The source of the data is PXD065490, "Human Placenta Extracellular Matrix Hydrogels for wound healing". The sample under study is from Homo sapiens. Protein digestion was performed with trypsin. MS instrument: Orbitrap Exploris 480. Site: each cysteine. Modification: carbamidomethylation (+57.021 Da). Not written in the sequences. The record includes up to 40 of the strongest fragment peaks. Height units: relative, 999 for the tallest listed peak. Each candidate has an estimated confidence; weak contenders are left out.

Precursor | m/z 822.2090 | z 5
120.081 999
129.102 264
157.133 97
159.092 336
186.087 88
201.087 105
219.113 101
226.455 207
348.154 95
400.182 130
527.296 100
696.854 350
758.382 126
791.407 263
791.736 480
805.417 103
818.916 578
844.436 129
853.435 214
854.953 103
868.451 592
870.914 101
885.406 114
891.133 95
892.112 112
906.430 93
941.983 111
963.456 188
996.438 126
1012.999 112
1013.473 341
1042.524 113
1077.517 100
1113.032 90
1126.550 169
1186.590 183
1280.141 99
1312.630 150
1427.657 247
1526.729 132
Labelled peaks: [(527.296, "y5"), (885.406, "y8"), (1013.473, "y9"), (1126.550, "y10"), (1312.630, "y11"), (1427.657, "y12"), (1526.729, "y13"), (870.914, "y15 2+"), (906.430, "y16 2+"), (963.456, "y17 2+"), (1012.999, "y18 2+"), (1077.517, "y19 2+"), (1113.032, "y20 2+"), (696.854, "b13 2+"), (818.916, "b15 2+"), (868.451, "b16 2+"), (941.983, "b17 2+"), (129.102, "y1-H2O"), (996.438, "y9-NH3"), (157.133, "a2"), (186.087, "int(NA)"), (201.087, "int(AE)"), (219.113, "int(FA)"), (348.154, "int(FAE)"), (400.182, "int(VNAD)"), (120.081, "imm F"), (159.092, "imm W")]
Sequence: AIKEGDLSTKYDAPFVFAEVNADVVDWIQQDDGSVHK
Probability correct: 0.90
Mods: none | Error: +4.3 ppm | Matched intensity: 73% | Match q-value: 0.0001 | Source protein: Protein-glutamine gamma-glutamyltransferase 2 (TGM2, P21980) | Organism: Homo sapiens